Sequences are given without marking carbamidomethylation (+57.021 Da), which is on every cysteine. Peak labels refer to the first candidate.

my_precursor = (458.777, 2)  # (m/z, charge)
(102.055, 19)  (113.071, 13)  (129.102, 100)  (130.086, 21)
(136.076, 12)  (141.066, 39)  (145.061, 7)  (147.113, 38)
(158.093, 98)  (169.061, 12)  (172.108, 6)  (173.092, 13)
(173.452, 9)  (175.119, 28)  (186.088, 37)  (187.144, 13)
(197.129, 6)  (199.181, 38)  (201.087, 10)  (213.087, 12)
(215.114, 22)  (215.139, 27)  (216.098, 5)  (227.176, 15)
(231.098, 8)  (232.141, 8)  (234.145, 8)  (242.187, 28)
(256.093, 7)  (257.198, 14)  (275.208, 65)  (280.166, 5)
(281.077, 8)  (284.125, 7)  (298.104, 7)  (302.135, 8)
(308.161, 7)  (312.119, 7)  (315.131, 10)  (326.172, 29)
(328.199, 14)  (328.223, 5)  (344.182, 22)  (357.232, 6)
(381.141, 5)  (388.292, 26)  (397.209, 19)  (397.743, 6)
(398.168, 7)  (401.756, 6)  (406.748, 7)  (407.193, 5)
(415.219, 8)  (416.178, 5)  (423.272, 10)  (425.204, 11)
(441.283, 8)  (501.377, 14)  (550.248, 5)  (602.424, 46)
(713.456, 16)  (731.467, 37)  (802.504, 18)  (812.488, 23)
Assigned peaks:
* 147.113 = y1 +K
* 275.208 = y2 +K
* 388.292 = y3 +I
* 501.377 = y4 +L
* 602.424 = y5 +T
* 731.467 = y6 +E
* 802.504 = y7 +A
* 401.756 = y7(2+)
* 186.088 = b2 +NA
* 315.131 = b3 +E
* 416.178 = b4 +T
* 129.102 = y1-H2O
* 130.086 = y1-NH3
* 257.198 = y2-H2O
* 713.456 = y6-H2O
* 357.232 = y6-H2O(2+)
* 169.061 = b2-NH3
* 298.104 = b3-NH3
* 398.168 = b4-H2O
* 158.093 = a2
* 173.092 = internal AE-CO
* 187.144 = internal TL-CO
* 197.129 = internal TL-H2O
* 199.181 = internal LI-CO
* 201.087 = internal AE
* 213.087 = internal ET-H2O
* 215.139 = internal TL
* 227.176 = internal LI
* 231.098 = internal ET
* 242.187 = internal IK
* 284.125 = internal AET-H2O
* 302.135 = internal AET
* 326.172 = internal ETL-H2O
* 328.223 = internal TLI
* 344.182 = internal ETL
* 415.219 = internal AETL
* 102.055 = Imm-E
Best candidate: NAETLIKK (0.99)
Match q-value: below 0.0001
Observed mass: 915.539 Da
Order not shown by the fragments: none

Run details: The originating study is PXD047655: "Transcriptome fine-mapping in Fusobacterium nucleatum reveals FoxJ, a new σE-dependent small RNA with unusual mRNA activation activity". Species: Fusobacterium nucleatum subsp. nucleatum ATCC 23726. Sample details: strain: ATCC 23726; material: cells; genome: NZ_CP028109.1. Digestion: trypsin. The fragmentation method was HCD, and the measurements were made on Orbitrap Fusion.